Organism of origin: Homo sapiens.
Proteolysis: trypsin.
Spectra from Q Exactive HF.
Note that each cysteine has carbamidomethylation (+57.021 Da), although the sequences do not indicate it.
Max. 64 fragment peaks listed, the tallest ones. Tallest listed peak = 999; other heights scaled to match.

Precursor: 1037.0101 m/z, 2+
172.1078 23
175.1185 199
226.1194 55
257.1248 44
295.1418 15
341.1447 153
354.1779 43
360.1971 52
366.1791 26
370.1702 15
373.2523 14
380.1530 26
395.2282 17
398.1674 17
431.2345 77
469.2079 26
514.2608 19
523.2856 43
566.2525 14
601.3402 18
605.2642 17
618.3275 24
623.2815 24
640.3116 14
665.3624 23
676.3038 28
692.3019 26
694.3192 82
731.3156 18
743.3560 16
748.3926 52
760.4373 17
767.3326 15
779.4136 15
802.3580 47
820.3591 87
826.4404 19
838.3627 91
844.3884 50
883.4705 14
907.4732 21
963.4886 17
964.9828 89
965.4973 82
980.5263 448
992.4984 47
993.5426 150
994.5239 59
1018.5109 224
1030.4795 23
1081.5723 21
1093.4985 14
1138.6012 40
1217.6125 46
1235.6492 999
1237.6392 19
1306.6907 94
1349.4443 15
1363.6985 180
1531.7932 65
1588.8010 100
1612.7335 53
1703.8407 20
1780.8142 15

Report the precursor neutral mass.
The m/z less the proton mass (1.00728), all multiplied by 2, is 2072.006 Da.

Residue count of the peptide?
24 residues.

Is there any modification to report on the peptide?
None to report.

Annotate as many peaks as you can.
175.12 = y1, 360.20 = y3, 431.23 = y4, 601.34 = y6, 826.44 = y8, 883.47 = y9, 980.53 = y10, 1081.57 = y11, 1138.60 = y12, 1235.65 = y13, 618.33 = y13^2, 1306.69 = y14, 1363.70 = y15, 1531.79 = y17, 1588.80 = y18, 1703.84 = y19, 964.98 = y22^2, 370.17 = b5, 767.33 = b10, 838.36 = b11, 1093.50 = b14, 963.49 = y10-NH3, 692.30 = b9-H2O, 820.36 = b11-H2O, 226.12 = int(PQ), 257.12 = int(AGQ), 341.14 = int(PGAD), 398.17 = int(PGADG)

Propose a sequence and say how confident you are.
1. GSPGADGPAGAPGTPGPQGIAGQR [near certain, 99%]

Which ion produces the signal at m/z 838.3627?
m/z 838.3627 is identified as b11, representing the first 11 residues (GSPGADGPAGA), charge 1+.